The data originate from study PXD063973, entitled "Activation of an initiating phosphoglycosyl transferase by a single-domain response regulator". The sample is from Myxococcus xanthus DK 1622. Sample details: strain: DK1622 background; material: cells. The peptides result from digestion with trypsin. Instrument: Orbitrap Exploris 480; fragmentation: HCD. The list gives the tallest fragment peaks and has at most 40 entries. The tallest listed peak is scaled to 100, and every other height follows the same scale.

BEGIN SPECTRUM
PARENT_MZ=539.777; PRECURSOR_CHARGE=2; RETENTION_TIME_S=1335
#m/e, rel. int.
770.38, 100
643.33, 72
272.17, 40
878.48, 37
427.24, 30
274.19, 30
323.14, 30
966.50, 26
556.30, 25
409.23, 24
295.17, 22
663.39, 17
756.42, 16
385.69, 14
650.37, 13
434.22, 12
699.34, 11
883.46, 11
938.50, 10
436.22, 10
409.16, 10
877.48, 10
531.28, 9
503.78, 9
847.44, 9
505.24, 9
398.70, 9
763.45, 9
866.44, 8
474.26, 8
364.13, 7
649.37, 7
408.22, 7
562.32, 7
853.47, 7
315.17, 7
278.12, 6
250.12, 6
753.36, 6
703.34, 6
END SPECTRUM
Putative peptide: [Gln->pyro-Glu]-QNPLSFHPR, 99%
PTMs: cyclisation to pyroglutamate on the N-terminus | Formula: C49H71N15O13 | Monoisotopic mass: 1077.5356 Da | Backbone bonds with an ion: 6 of 8 | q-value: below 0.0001 | From protein: DSBA-like thioredoxin domain protein (MXAN_3206, Q1D7G6) | Protein positions: 5-13 | Taxon: Myxococcus xanthus | Neutral mass: 1077.539 Da | Stretches of unproven order: Q1-N2, P8-R9
Matched peaks: y2 at 272.17; b3 at 323.14; a4 at 408.22; y3 at 409.23; y7^2 at 427.24; b4 at 436.22; b5-H2O at 505.24; y4 at 556.30; y5 at 643.33; y6 at 756.42; y7 at 853.47